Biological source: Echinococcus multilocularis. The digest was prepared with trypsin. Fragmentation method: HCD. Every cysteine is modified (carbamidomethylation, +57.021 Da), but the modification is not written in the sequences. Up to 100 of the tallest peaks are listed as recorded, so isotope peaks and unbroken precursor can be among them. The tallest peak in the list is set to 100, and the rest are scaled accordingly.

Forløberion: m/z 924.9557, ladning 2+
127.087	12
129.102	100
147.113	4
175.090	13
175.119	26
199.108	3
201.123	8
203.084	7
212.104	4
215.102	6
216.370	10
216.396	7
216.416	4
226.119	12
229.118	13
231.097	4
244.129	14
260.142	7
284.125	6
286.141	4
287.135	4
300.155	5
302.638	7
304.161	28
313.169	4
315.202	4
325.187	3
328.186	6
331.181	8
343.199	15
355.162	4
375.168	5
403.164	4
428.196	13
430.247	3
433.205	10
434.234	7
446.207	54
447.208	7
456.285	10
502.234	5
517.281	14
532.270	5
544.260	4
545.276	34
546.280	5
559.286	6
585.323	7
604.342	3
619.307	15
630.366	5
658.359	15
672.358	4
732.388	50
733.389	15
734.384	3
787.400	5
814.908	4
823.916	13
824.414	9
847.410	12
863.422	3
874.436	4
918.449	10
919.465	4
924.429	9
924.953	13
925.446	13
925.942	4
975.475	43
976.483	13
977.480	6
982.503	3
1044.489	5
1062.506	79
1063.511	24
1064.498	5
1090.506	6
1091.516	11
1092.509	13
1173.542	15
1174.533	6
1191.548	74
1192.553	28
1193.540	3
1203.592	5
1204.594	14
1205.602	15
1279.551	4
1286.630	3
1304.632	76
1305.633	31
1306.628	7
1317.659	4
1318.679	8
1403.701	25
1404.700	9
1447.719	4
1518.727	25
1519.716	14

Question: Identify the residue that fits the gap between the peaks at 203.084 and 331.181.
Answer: Observed difference: 128.097. Matching residue: lysine (K). Residue mass: 128.095.

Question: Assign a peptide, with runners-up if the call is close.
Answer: AMKDVLESGADLSVEER
Probability: 99%

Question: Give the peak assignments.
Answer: 175.090 (a2); 175.119 (y1); 201.123 (internal LS); 203.084 (b2); 215.102 (internal DV); 229.118 (internal DL); 244.129 (internal KD); 260.142 (internal MK); 287.135 (y2-NH3); 300.155 (internal ADL); 304.161 (y2); 313.169 (b3-H2O); 328.186 (internal DVL); 331.181 (b3); 343.199 (internal KDV); 375.168 (internal MKD); 428.196 (b4-H2O); 433.205 (y3); 446.207 (b4); 447.208 (b4 isotope); 456.285 (internal KDVL); 517.281 (a5); 532.270 (y4); 545.276 (b5); 546.280 (b5 isotope); 619.307 (y5); 630.366 (a6); 658.359 (b6); 732.388 (y6); 733.389 (y6 isotope); 787.400 (b7); 814.908 (y15-H2O(2+)); 823.916 (y15(2+)); 824.414 (y15(2+) isotope); 847.410 (y7); 874.436 (b8); 918.449 (y8); 924.953 (prec(2+)); 975.475 (y9); 976.483 (y9 isotope); 977.480 (y9 2nd isotope); 1044.489 (y10-H2O); 1062.506 (y10); 1063.511 (y10 isotope); 1173.542 (y11-H2O); 1191.548 (y11); 1192.553 (y11 isotope); 1286.630 (y12-H2O); 1304.632 (y12); 1305.633 (y12 isotope); 1306.628 (y12 2nd isotope); 1403.701 (y13); 1404.700 (y13 isotope); 1518.727 (y14)

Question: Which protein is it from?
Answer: 14-3-3 protein (EmuJ_001192500, A0A068Y0R4), residues 29 to 45.

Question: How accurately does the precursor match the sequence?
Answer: Calculation gives m/z 924.9540, hence an error of +1.8 ppm.